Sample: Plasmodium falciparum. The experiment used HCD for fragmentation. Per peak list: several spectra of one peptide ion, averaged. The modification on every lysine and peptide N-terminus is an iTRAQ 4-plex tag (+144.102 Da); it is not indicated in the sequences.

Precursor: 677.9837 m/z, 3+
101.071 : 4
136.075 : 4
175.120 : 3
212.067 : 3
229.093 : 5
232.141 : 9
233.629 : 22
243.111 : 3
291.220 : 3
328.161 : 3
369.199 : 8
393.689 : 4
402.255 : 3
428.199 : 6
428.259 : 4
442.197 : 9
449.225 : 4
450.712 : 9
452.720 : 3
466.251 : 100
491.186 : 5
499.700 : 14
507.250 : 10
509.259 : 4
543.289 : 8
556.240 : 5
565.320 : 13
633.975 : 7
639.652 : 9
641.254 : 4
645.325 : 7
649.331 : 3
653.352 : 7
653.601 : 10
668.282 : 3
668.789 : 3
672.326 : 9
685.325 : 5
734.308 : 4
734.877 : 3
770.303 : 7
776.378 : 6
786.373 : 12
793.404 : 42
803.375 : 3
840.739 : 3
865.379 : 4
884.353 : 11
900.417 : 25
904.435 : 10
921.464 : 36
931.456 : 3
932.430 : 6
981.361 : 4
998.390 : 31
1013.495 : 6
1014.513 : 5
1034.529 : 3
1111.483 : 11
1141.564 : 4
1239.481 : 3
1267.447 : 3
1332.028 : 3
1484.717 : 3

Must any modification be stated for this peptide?
Yes. Modification entry: phosphorylation on T1.

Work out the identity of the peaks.
175.120 (y1), 232.141 (y2), 369.199 (y3), 466.251 (y4), 233.629 (y4++), 565.320 (y5), 793.404 (y7), 921.464 (y8), 770.303 (b5), 884.353 (b6), 998.390 (b7), 1111.483 (b8), 449.225 (y4-NH3), 776.378 (y7-NH3), 904.435 (y8-NH3), 452.720 (y8-NH3++), 509.259 (y9-NH3++), 428.259 (b3-H3PO4), 543.289 (b4-H3PO4), 786.373 (b6-H3PO4), 900.417 (b7-H3PO4), 981.361 (b7-NH3), 1013.495 (b8-H3PO4), 1141.564 (b9-H3PO4), 645.325 (precursor-H3PO4+++), 229.093 (NN internal), 243.111 (QN internal), 328.161 (NNV internal), 101.071 (immonium Q), 1014.513 (b8-H3PO4 isotope)

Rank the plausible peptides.
#1 T[Phospho]LSDENNLQNNVPHGR (confidence 0.85)
#2 TLS[Phospho]DENNLQNNVPHGR (confidence 0.15)
Too few site-determining ions to place the modification firmly.